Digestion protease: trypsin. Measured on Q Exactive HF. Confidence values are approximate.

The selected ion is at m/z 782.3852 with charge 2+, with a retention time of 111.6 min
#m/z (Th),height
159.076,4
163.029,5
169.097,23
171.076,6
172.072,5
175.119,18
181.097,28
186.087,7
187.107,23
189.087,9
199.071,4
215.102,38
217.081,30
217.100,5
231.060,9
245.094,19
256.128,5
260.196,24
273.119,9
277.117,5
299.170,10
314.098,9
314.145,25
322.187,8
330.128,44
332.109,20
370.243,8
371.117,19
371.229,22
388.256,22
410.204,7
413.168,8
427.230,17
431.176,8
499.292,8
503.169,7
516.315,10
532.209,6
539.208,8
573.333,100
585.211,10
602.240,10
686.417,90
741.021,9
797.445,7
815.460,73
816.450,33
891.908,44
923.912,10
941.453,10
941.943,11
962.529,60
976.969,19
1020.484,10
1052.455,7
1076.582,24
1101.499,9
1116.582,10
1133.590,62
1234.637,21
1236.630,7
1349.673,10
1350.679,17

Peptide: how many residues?
Peptide length = 14 residues.

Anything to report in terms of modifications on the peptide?
Yes, namely deamidation on N3.

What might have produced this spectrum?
{"VDN(+0.98)TGNFELGQQIK": 0.99}

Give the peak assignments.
[(573.333, "y5"), (686.417, "y6"), (815.460, "y7"), (1133.590, "y10"), (962.529, "y8"), (330.128, "b3"), (215.102, "b2"), (217.081, "int N(+0.98)T"), (314.145, "int GQQ"), (1076.582, "y9"), (260.196, "y2"), (187.107, "a2"), (388.256, "y3"), (371.229, "y3-NH3"), (1234.637, "y11"), (332.109, "int DN(+0.98)T"), (427.230, "int LGQQ"), (516.315, "y4"), (585.211, "b6-NH3"), (602.240, "b6"), (1349.673, "y12"), (299.170, "int LGQ"), (231.060, "int DN(+0.98)"), (273.119, "int TGN"), (189.087, "int N(+0.98)T-CO"), (314.098, "int DN(+0.98)T-H2O"), (413.168, "b4-H2O"), (370.243, "y3-H2O"), (431.176, "b4"), (499.292, "y4-NH3"), (186.087, "int GQ"), (797.445, "y7-H2O"), (277.117, "int FE"), (172.072, "int GN"), (199.071, "int N(+0.98)T-H2O"), (159.076, "int TG")]

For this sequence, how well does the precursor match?
Compared with the calculated m/z (782.3861), the error amounts to -1.2 ppm.

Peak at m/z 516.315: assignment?
The ion observed at m/z 516.315 is y4. It represents the last 4 residues (QQIK), charge 1+.

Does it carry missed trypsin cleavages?
There are none.